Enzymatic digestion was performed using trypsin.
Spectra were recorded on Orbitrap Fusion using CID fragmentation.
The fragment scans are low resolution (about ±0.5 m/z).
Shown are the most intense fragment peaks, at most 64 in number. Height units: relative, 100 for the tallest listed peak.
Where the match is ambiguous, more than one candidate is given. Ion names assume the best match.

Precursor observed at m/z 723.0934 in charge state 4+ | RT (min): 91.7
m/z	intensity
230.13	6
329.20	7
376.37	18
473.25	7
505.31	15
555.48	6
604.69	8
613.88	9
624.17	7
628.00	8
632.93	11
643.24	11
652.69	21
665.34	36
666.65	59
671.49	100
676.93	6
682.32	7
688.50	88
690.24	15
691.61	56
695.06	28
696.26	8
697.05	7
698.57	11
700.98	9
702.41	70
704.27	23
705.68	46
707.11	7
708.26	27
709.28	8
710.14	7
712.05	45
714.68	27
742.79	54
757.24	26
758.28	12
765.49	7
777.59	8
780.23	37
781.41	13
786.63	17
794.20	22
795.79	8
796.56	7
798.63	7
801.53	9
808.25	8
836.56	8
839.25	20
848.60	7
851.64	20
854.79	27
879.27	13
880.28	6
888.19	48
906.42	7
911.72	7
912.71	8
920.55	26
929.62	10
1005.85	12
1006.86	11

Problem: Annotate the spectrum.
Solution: 376.37 y1 +K(+229.16); 505.31 y2 +E; 665.34 y3 +C(+57.02); 780.23 y4 +D; 879.27 y5 +V; 836.56 y12++; 929.62 y13++ +W; 712.05 y15+++ +FQ; 329.20 b1 +(+229.16)-V; 757.24 b5; 794.20 b11++; 851.64 b12++ +D; 1005.85 b15++ +HGD; 704.27 b16+++ +V; 700.98 y10-H2O++; 758.28 b5 isotope; 781.41 y4 isotope; 880.28 y5 isotope

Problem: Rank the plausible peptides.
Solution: (+229.16)-VPESDFQWPRDDHGDVDC(+57.02)EK(+229.16)
Posterior probability: 0.99

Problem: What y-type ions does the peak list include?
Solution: y1, y2, y3, y4, y5, y12, y13 and y15.

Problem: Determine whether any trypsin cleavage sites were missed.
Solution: Missed sites: 1, after R10.

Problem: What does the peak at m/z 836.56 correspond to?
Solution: What appears at m/z 836.56 is y12++, namely the last 12 residues (PRDDHGDVDCEK), charge 2+.